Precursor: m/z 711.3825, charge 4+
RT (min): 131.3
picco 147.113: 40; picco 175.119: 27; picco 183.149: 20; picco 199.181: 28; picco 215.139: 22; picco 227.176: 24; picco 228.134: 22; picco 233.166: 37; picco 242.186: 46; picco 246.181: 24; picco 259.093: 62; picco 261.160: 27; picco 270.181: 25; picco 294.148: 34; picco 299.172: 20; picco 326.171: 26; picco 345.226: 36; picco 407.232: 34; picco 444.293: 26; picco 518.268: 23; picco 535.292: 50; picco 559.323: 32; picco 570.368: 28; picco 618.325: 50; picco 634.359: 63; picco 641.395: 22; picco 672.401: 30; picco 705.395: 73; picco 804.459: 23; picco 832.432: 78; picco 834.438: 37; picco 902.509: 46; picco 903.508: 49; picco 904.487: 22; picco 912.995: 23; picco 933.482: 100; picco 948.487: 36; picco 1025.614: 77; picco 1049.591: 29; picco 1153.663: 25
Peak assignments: 147.113 -> y1 +K, 294.148 -> y2 +M(+15.99), 407.232 -> y3 +L, 535.292 -> y4 +Q, 634.359 -> y5 +V, 705.395 -> y6 +A, 834.438 -> y7 +E, 948.487 -> y8 +N, 832.432 -> y15(2+), 618.325 -> b5, 804.459 -> b14(2+), 518.268 -> y4-17, 641.395 -> y6-64, 299.172 -> internal AVQ, 326.171 -> internal IDP
First choice: KFNIDPLITHTLTLSEANEAVQLM(+15.99)K (prob. 90%)
Chemical formula: C126H208N32O40S; Precursor error: +2.2 ppm; Intensity explained: 41%; Bonds covered: 11 of 24; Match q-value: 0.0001

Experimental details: In terms of species, the sample is from Rattus norvegicus. The sample: strain: Sprague-Dawley; material: liver; treatment: disulfiram; dose: 100 mg/kg body weight; medium: standard diet; time: 12 weeks. Peptides were generated by digestion with trypsin. Setup: Q Exactive, HCD.